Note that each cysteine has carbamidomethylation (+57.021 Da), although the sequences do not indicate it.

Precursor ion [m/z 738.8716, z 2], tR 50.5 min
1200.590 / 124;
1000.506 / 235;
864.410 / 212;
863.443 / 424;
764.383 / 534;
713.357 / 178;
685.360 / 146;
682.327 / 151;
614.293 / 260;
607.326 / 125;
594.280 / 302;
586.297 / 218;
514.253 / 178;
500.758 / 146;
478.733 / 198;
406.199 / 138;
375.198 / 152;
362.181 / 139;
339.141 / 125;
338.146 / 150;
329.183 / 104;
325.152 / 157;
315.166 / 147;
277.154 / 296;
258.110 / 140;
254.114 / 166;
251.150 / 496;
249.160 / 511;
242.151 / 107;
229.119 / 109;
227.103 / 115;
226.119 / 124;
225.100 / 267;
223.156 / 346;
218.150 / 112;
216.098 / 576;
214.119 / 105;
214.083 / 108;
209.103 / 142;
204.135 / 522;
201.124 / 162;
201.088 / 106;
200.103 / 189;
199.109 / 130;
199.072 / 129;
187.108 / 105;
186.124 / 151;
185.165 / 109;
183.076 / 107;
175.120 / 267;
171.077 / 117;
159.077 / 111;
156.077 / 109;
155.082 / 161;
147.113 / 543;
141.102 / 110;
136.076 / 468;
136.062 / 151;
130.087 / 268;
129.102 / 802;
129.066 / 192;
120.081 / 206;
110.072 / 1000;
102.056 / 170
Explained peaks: 102.056 imm E, 110.072 imm H, 129.102 y1-H2O, 130.087 y1-NH3, 136.076 imm Y, 147.113 y1, 183.076 int EA-H2O, 186.124 y2-H2O, 187.108 y2-NH3, 201.088 int EA, 201.124 int IS, 204.135 y2, 209.103 int AH, 249.160 a2, 277.154 b2, 315.166 y3-H2O, 338.146 int EAH, 406.199 b3, 500.758 y10(2+), 586.297 a5, 594.280 y6, 614.293 b5, 682.327 y13(2+), 713.357 b6, 764.383 y8, 863.443 y9, 1000.506 y10, 1200.590 y12
Best hit: IYEAHVGISSSEGK
Reliability: confident
PTMs: none | Molecular formula: C64H101N17O23 | Theoretical neutral mass: 1475.7256 Da | Error: +2.0 ppm | Share of listed intensity explained: 57% | Bond coverage: 9 of 13 | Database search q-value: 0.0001 | Organism: Caenorhabditis elegans | Precursor neutral mass: 1475.729 Da

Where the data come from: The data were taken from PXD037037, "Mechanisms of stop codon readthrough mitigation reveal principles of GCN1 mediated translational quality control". Species in the dataset: Caenorhabditis elegans and Homo sapiens. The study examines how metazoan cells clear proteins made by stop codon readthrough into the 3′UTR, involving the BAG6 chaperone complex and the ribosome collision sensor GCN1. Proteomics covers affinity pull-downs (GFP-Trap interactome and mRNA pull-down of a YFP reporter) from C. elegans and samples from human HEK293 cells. Proteins were cut into peptides with trypsin. Spectra from Q Exactive HF, fragmentation method HCD.